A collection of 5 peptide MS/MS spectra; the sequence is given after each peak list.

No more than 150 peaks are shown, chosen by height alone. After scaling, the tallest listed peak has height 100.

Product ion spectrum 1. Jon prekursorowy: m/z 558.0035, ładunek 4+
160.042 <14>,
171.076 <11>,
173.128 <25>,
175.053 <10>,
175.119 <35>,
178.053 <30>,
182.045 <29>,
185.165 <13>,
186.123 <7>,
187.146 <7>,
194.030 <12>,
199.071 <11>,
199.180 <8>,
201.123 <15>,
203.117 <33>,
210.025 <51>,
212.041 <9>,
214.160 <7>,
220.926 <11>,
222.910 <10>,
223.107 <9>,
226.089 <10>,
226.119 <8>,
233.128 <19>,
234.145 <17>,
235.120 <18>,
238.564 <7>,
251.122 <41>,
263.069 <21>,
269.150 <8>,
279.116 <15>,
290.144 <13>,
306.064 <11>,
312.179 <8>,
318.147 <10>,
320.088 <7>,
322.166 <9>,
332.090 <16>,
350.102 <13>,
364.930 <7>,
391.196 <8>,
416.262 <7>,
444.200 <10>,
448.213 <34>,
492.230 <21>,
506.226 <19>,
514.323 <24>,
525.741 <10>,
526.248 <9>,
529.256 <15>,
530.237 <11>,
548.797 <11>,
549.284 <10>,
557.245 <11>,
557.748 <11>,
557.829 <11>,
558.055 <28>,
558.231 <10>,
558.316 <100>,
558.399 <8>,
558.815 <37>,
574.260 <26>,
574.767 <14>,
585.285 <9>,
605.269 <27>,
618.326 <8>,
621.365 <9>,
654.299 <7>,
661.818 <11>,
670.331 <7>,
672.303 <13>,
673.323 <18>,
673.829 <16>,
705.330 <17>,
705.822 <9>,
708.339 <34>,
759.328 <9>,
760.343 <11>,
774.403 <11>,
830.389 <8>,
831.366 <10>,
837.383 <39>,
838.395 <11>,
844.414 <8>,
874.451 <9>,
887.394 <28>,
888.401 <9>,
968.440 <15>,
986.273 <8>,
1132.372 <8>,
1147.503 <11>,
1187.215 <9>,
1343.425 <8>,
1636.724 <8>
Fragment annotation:
* 175.119 = y1 +R
* 391.196 = y3 +SE
* 448.213 = y4 +G
* 585.285 = y5 +H
* 672.303 = y6 +S
* 759.328 = y7 +S
* 830.389 = y8 +A
* 887.394 = y9 +G
* 444.200 = y9^2+
* 525.741 = y10^2+ +Y
* 1147.503 = y11 +P
* 574.260 = y11^2+
* 654.299 = b6
* 506.226 = b9^2+ +YGH
* 574.767 = y11^2+ iso1
* 888.401 = y9 iso1
Plausible peptides:
  GSFQHPYGHAPYGASSHGSER	confident, 99%
Calculated monoisotopic mass: 2227.9784 Da
Residues whose order the peaks leave open: G1-P6, Y7-H9, S19-E20

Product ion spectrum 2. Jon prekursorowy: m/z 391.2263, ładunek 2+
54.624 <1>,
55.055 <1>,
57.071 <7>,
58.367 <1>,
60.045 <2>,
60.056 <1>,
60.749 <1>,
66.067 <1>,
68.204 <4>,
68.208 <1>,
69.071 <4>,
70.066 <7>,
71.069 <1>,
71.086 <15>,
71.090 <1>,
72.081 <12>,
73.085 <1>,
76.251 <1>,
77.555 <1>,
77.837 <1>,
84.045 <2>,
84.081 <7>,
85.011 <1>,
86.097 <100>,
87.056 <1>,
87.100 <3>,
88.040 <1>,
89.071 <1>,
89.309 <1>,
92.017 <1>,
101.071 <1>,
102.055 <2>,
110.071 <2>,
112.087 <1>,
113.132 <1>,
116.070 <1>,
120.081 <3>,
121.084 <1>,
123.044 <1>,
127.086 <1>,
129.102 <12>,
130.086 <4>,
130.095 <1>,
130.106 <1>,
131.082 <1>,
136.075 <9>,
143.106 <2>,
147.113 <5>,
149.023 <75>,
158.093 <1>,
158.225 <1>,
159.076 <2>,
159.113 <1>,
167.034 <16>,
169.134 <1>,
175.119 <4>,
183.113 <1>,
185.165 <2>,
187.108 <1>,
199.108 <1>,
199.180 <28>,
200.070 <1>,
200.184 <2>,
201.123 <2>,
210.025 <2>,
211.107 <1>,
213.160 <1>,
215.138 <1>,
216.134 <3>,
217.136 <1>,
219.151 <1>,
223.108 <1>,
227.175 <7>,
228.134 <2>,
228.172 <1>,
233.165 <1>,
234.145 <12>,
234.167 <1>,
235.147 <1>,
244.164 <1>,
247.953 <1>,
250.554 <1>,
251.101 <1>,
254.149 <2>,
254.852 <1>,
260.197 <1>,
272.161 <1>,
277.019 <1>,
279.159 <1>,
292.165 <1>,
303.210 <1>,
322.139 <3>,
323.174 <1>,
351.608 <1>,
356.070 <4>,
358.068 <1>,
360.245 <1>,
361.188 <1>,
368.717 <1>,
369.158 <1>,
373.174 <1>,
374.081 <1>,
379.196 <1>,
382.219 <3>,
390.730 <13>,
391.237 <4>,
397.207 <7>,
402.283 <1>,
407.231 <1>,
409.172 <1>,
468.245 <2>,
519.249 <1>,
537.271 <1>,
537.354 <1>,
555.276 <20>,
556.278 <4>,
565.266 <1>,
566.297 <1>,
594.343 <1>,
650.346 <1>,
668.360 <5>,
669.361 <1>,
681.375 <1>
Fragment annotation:
* 147.113 = y1 +K
* 234.145 = y2 +S
* 397.207 = y3 +Y
* 468.245 = y4 +A
* 555.276 = y5 +S
* 668.360 = y6 +L
* 227.175 = b2 +IL
* 129.102 = y1-H2O
* 130.086 = y1-NH3
* 216.134 = y2-H2O
* 379.196 = y3-H2O
* 537.271 = y5-H2O
* 650.346 = y6-H2O
* 199.180 = a2
* 382.219 = prec-H2O^2+
* 131.082 = int. SA-CO
* 159.076 = int. SA
* 183.113 = int. LS-H2O
* 201.123 = int. LS
* 223.108 = int. YS-CO
* 251.101 = int. YS
* 254.149 = int. LSA-H2O
* 272.161 = int. LSA
* 322.139 = int. SAY
* 409.172 = int. SAYS
* 60.045 = imm. S
* 84.081 = imm. K-NH3
* 86.097 = imm. L/I
* 136.075 = imm. Y
* 87.100 = imm. L/I iso1
* 130.106 = y1-H2O iso1
* 200.184 = a2 iso1
* 217.136 = y2-H2O iso1
* 235.147 = y2 iso1
* 556.278 = y5 iso1
* 669.361 = y6 iso1
Plausible peptides:
  ILSAYSK	fairly confident, 95%
Calculated monoisotopic mass: 780.4382 Da
Residues whose order the peaks leave open: none

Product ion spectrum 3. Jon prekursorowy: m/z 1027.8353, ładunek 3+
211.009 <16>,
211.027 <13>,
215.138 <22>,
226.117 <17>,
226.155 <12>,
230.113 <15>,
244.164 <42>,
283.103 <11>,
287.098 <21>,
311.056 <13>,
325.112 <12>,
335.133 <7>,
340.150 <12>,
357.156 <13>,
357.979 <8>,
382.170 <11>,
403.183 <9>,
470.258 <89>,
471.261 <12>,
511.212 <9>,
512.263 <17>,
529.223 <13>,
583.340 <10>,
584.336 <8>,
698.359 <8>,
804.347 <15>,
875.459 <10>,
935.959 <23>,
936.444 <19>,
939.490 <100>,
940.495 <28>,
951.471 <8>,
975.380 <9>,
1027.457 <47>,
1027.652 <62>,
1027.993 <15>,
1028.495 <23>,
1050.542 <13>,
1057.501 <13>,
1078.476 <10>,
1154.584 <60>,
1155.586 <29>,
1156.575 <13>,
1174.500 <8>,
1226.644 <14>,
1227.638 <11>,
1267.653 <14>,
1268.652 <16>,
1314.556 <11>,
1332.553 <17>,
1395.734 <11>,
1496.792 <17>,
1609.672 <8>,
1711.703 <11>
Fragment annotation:
* 244.164 = y2 +PK
* 470.258 = y4 +PE
* 583.340 = y5 +I
* 939.490 = y8 +PQM
* 1154.584 = y10 +SQ
* 1267.653 = y11 +I
* 1395.734 = y12 +Q
* 698.359 = y12^2+
* 1496.792 = y13 +T
* 875.459 = y16^2+ +PGV
* 529.223 = b5
* 1332.553 = b12
* 226.155 = y2-H2O
* 340.150 = b3-H2O
* 511.212 = b5-H2O
* 1314.556 = b12-H2O
* 215.138 = a2
* 226.117 = int. QP
* 230.113 = int. TQ
* 287.098 = int. DGN
* 357.156 = int. PQM
* 471.261 = y4 iso1
* 940.495 = y8 iso1
* 1155.586 = y10 iso1
* 1268.652 = y11 iso1
Plausible peptides:
  EIDGNPDFSNKDPGVTQISQPQMIPEPK	fairly confident, 90%
Calculated monoisotopic mass: 3080.4761 Da
Residues whose order the peaks leave open: E1-N5, P6-D12, P13-V15, S19-Q20, P21-M23, P25-E26, P27-K28

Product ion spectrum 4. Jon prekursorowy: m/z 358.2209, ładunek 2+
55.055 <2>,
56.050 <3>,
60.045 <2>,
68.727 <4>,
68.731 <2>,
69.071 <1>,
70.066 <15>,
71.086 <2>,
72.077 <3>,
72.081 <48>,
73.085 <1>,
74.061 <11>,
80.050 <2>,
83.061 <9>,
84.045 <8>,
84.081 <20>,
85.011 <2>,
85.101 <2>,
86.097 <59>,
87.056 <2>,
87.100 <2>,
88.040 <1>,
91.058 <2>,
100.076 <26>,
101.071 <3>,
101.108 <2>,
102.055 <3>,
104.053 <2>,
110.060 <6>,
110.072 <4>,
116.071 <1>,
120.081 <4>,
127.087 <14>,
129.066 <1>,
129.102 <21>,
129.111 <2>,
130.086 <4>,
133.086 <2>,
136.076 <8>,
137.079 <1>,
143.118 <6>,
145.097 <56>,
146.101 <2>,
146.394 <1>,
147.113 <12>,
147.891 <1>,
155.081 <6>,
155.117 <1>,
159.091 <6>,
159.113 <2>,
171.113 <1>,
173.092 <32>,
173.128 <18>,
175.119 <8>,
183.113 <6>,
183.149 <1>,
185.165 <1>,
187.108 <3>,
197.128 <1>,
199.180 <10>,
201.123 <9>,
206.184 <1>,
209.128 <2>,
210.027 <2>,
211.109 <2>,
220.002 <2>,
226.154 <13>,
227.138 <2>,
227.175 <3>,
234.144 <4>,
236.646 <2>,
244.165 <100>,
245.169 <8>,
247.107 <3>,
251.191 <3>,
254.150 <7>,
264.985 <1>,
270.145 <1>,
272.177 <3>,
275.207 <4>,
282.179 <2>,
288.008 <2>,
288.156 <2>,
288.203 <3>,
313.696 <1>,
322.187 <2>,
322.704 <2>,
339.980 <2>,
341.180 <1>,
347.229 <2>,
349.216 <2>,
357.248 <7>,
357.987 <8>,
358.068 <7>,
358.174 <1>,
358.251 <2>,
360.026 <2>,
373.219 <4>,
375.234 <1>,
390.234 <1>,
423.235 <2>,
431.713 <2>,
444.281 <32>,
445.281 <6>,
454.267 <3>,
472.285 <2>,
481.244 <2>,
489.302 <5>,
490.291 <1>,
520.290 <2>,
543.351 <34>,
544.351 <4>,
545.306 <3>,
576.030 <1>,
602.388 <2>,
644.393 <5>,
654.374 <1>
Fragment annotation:
* 147.113 = y1 +K
* 244.165 = y2 +P
* 444.281 = y4 +SL
* 543.351 = y5 +V
* 272.177 = y5^2+
* 644.393 = y6 +T
* 322.704 = y6^2+
* 173.092 = b2 +AT
* 129.102 = y1-H2O
* 130.086 = y1-NH3
* 226.154 = y2-H2O
* 227.138 = y2-NH3
* 313.696 = y6-H2O^2+
* 155.081 = b2-H2O
* 254.150 = b3-H2O
* 341.180 = b4-H2O
* 454.267 = b5-H2O
* 145.097 = a2
* 349.216 = prec-H2O^2+
* 159.113 = int. VS-CO
* 173.128 = int. TV-CO
* 183.113 = int. TV-H2O
* 187.108 = int. VS
* 201.123 = int. TV
* 270.145 = int. TVS-H2O
* 288.156 = int. TVS
* 60.045 = imm. S
* 70.066 = imm. P
* 72.081 = imm. V
* 74.061 = imm. T
* 84.081 = imm. K-NH3
* 86.097 = imm. L/I
* 101.108 = imm. K
* 73.085 = imm. V iso1
* 87.100 = imm. L/I iso1
* 146.101 = a2 iso1
* 245.169 = y2 iso1
* 445.281 = y4 iso1
* 544.351 = y5 iso1
Plausible peptides:
  ATVSLPK	confident, 98%
Calculated monoisotopic mass: 714.4276 Da
Residues whose order the peaks leave open: S4-L5

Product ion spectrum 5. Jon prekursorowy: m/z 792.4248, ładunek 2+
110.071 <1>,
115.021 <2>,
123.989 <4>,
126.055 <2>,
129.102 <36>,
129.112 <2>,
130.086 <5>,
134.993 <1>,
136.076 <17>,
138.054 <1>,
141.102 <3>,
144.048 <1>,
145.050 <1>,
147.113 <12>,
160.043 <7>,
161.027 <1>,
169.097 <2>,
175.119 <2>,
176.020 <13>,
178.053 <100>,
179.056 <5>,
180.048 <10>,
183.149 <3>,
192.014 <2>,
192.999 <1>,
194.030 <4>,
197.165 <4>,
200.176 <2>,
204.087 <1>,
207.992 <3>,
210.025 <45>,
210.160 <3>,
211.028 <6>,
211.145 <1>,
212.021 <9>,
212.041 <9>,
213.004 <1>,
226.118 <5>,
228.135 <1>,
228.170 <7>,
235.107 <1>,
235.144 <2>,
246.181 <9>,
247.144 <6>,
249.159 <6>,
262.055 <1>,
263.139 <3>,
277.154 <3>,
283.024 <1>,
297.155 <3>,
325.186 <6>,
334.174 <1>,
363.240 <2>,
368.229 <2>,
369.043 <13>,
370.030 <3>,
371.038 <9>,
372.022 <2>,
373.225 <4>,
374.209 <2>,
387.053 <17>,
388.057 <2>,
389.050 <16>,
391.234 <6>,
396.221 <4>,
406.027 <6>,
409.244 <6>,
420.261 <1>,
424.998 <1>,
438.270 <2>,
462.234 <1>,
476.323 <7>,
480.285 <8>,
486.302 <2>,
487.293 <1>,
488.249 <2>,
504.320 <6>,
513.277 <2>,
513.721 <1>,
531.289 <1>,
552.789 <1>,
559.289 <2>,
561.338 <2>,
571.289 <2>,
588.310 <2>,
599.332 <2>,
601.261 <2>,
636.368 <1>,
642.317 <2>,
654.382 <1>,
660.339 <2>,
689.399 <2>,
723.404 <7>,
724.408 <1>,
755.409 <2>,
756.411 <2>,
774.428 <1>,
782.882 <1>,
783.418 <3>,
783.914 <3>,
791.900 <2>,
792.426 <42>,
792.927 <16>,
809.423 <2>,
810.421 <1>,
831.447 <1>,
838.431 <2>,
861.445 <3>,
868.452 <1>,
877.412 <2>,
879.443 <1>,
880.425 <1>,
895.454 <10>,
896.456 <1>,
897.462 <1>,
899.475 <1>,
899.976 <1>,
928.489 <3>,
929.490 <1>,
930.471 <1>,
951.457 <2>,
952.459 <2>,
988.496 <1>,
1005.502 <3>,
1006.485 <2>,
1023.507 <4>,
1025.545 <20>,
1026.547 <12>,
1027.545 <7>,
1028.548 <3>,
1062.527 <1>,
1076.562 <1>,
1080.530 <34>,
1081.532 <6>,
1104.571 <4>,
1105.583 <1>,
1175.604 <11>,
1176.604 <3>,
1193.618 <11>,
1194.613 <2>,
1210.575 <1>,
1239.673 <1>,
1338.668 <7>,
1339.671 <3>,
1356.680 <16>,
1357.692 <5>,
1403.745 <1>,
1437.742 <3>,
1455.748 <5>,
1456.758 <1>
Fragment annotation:
* 147.113 = y1 +K
* 246.181 = y2 +V
* 409.244 = y3 +Y
* 480.285 = y4 +A
* 636.368 = y6 +GV
* 723.404 = y7 +S
* 838.431 = y8 +D
* 895.454 = y9 +G
* 1023.507 = y10 +Q
* 1080.530 = y11 +G
* 1193.618 = y12 +I
* 1356.680 = y13 +Y
* 1455.748 = y14 +V
* 228.170 = b2 +KV
* 391.234 = b3 +Y
* 504.320 = b4 +I
* 561.338 = b5 +G
* 689.399 = b6 +Q
* 861.445 = b8 +GD
* 1005.502 = b10 +SG
* 1104.571 = b11 +V
* 552.789 = b11^2+
* 1175.604 = b12 +A
* 588.310 = b12^2+
* 1338.668 = b13 +Y
* 1437.742 = b14 +V
* 129.102 = y1-H2O
* 130.086 = y1-NH3
* 1006.485 = y10-NH3
* 1062.527 = y11-H2O
* 210.160 = b2-H2O
* 211.145 = b2-NH3
* 373.225 = b3-H2O
* 374.209 = b3-NH3
* 486.302 = b4-H2O
* 487.293 = b4-NH3
* 930.471 = b9-H2O
* 200.176 = a2
* 363.240 = a3
* 476.323 = a4
* 783.418 = prec-H2O^2+
* 783.914 = prec-NH3^2+
* 792.426 = prec^2+
* 228.135 = int. GVA
* 334.174 = int. YIG
* 462.234 = int. YIGQ
* 136.076 = imm. Y
* 724.408 = y7 iso1
* 792.927 = prec^2+ iso1
* 896.456 = y9 iso1
* 897.462 = y9 iso2
* 1081.532 = y11 iso1
* 1105.583 = b11 iso1
* 1176.604 = b12 iso1
* 1194.613 = y12 iso1
* 1339.671 = b13 iso1
* 1357.692 = y13 iso1
* 1456.758 = y14 iso1
Plausible peptides:
  KVYIGQGDSGVAYVK	confident, 99%
Calculated monoisotopic mass: 1582.8355 Da
Residues whose order the peaks leave open: none

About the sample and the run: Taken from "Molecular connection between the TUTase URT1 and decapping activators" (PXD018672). The sample is from Arabidopsis thaliana. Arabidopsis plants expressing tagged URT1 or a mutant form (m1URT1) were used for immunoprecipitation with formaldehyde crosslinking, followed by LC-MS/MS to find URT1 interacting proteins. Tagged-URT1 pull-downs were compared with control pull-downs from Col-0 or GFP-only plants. The digest was prepared with trypsin.